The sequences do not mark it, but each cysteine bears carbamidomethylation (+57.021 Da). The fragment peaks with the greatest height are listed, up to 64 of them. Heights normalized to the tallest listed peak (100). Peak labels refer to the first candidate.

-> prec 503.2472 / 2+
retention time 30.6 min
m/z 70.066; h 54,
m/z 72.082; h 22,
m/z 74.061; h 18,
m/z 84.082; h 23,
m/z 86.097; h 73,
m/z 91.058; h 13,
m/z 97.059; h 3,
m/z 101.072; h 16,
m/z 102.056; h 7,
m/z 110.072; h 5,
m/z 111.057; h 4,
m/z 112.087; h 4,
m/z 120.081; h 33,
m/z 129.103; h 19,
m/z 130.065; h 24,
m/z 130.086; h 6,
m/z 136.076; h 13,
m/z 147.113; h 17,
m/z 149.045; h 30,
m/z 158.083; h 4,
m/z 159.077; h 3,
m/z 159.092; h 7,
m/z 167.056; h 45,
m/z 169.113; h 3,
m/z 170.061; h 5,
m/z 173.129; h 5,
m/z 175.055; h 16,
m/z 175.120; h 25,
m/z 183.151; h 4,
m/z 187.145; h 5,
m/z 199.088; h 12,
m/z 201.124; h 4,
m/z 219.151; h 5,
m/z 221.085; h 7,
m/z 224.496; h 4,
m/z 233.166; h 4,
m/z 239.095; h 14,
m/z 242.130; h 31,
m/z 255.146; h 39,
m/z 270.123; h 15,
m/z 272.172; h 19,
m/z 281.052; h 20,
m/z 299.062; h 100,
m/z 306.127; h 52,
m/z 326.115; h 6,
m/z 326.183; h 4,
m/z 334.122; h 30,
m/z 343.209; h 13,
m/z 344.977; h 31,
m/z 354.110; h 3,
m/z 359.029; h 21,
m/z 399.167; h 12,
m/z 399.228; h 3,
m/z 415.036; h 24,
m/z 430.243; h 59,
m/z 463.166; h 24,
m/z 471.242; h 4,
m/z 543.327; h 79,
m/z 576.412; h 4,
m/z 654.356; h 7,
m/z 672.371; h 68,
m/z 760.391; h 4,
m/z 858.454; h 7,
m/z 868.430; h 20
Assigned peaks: imm P 70.066; imm L/I 86.097; imm E 102.056; imm R-NH3 112.087; internal SA 159.077; imm W 159.092; internal LS-CO 173.129; y1+ 175.120; internal LS 201.124; y2-NH3+ 255.146; b2-CH4SO+ 270.123; y2+ 272.172; a2+ 306.127; y3-NH3+ 326.183; b2+ 334.122; y3+ 343.209; b3-CH4SO+ 399.167; y4+ 430.243; b3+ 463.166; y5+ 543.327; y6-H2O+ 654.356; y6+ 672.371; y7+ 858.454
Proposed sequence: M(ox)WELSAPR
Probability: 0.99
Next best: none close
Modified residues: oxidation on M1
Molecular formula: C44H68N12O13S
Bonds covered: 7 of 7
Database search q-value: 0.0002
Precursor neutral mass: 1004.480 Da

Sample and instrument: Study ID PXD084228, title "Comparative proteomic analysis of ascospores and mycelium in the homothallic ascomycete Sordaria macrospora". Biological source: Sordaria macrospora. Experimental condition: genotype: wild type; medium: SWG medium. Proteins were proteolysed with trypsin. Peptides were fragmented with HCD and the spectra were recorded on Q Exactive HF.